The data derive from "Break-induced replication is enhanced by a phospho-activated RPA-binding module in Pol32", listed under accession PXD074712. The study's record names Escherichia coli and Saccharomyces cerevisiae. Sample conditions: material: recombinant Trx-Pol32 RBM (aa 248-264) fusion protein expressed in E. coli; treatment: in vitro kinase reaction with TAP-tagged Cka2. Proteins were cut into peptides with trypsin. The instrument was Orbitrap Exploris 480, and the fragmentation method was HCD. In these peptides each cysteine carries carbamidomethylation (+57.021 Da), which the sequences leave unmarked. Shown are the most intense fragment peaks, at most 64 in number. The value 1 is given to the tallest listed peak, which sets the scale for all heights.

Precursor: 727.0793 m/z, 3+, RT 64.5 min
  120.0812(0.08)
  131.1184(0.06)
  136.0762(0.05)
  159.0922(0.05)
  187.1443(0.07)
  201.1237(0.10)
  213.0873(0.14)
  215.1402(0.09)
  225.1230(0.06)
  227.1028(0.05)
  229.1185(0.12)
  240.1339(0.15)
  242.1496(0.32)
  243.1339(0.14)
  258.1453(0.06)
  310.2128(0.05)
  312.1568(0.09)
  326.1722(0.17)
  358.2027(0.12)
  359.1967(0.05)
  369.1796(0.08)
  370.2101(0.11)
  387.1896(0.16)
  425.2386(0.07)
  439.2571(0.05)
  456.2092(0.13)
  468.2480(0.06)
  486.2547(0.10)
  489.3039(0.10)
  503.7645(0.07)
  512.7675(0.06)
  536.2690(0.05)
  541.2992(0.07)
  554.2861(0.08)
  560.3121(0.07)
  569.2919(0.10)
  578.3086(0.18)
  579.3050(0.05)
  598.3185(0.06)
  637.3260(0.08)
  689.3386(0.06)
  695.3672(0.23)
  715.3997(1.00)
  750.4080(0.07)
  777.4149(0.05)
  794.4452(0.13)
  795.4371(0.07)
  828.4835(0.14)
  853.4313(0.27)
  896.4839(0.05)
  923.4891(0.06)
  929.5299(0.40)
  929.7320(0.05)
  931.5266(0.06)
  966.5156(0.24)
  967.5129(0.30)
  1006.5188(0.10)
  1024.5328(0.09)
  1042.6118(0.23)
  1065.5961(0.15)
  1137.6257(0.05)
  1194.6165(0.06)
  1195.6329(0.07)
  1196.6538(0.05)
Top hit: LQQPDIVETLITLPETQLK (0.99)
Theoretical neutral mass: 2178.2148 Da | Error: +0.6 ppm | Explained intensity: 56% | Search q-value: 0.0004 | From protein: PTS system galactitol-specific EIIA component (gatA, P69814) | Protein positions: 120-138 | Species: Escherichia coli | Observed mass: 2178.216 Da
Fragment matches: internal-TL-CO at 187.1443, internal-DI-CO at 201.1237, internal-PD at 213.0873, internal-TL at 215.1402, b2-NH3 at 225.1230, internal-PE at 227.1028, internal-DI at 229.1185, b2 at 242.1496, internal-PDI at 326.1722, y6++ at 358.2027, b3 at 370.2101, internal-PDIV at 425.2386, internal-PETQ at 456.2092, y4 at 489.3039, internal-PDIVE at 554.2861, internal-PETQL at 569.2919, b6 at 695.3672, y6 at 715.3997, b7-NH3 at 777.4149, b7 at 794.4452, y7 at 828.4835, b8 at 923.4891, y8 at 929.5299, b9-H2O at 1006.5188, b9 at 1024.5328, y9 at 1042.6118, b10 at 1137.6257